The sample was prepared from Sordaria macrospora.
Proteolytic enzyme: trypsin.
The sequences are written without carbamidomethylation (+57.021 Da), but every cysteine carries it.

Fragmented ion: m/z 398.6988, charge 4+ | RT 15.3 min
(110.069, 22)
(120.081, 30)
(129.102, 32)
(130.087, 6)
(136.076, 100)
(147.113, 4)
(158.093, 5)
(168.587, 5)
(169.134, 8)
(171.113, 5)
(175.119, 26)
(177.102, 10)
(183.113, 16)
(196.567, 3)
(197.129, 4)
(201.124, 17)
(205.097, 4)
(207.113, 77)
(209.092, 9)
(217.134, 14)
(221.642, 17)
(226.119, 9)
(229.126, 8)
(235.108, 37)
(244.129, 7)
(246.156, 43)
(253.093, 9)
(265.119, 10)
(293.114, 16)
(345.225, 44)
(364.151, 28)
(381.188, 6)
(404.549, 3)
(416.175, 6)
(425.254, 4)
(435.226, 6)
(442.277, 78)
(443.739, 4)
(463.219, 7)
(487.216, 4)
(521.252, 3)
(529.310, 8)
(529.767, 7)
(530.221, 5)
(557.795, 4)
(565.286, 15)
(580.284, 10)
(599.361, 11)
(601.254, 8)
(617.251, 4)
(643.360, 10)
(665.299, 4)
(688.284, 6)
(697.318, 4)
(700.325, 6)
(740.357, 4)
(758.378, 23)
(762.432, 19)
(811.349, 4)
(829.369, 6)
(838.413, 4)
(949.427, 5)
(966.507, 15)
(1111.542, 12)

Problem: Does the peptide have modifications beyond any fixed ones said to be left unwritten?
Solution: No.

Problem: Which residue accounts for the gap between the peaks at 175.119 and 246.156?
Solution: The difference is 71.037, which corresponds to alanine (A), residue mass 71.037.

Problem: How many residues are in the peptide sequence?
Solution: It contains 15 residues.

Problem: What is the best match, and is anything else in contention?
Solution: AYEVAGDKDNSPVAR - 0.99

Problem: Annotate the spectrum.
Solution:
m/z 175.119: y1
m/z 246.156: y2
m/z 345.225: y3
m/z 442.277: y4
m/z 221.642: y4²⁺
m/z 529.310: y5
m/z 758.378: y7
m/z 443.739: y8²⁺
m/z 529.767: y10²⁺
m/z 565.286: y11²⁺
m/z 235.108: b2
m/z 364.151: b3
m/z 463.219: b4
m/z 949.427: b9
m/z 158.093: y1-NH3
m/z 425.254: y4-NH3
m/z 435.226: y8-NH3²⁺
m/z 521.252: y10-NH3²⁺
m/z 1111.542: y11-H2O
m/z 665.299: b13-NH3²⁺
m/z 700.325: b14-H2O²⁺
m/z 207.113: a2
m/z 169.134: int PV-CO
m/z 171.113: int VA
m/z 197.129: int PV
m/z 244.129: int DK
m/z 265.119: int YE-CO
m/z 293.114: int YE
m/z 416.175: int GDKD
m/z 136.076: imm Y